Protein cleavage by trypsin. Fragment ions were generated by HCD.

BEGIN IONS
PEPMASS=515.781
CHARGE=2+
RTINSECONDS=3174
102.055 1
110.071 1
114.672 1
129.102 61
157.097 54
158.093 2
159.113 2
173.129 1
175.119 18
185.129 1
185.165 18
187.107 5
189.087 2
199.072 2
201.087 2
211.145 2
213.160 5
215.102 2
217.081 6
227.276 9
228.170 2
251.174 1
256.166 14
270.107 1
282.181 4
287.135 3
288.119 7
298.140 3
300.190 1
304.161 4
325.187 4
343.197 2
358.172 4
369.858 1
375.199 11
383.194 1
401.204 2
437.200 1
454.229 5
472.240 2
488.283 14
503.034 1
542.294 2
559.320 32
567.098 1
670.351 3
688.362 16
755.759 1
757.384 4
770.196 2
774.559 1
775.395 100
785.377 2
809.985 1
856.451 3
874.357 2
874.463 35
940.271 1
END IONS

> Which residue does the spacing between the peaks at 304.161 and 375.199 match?
A gap of 71.038 fits alanine (A), residue mass 71.037.

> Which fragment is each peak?
imm E 102.055 | a1 129.102 | b1 157.097 | y1-NH3 158.093 | int(VS-CO) 159.113 | y1 175.119 | int(AL) 185.129 | int(VS) 187.107 | int(SE-CO) 189.087 | int(SE-H2O) 199.072 | int(EA) 201.087 | int(SE) 217.081 | a2 228.170 | b2 256.166 | int(SEA-H2O) 270.107 | y2-NH3 287.135 | int(SEA) 288.119 | y2 304.161 | b3-H2O 325.187 | b3 343.197 | y3-NH3 358.172 | y3 375.199 | int(SEAL) 401.204 | b4-H2O 454.229 | b4 472.240 | y4 488.283 | y5-NH3 542.294 | y5 559.320 | y6-H2O 670.351 | y6 688.362 | y7-H2O 757.384 | y7 775.395 | y8 874.463

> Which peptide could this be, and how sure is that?
(+43.01)-LVSEALAER
Reliability: fairly high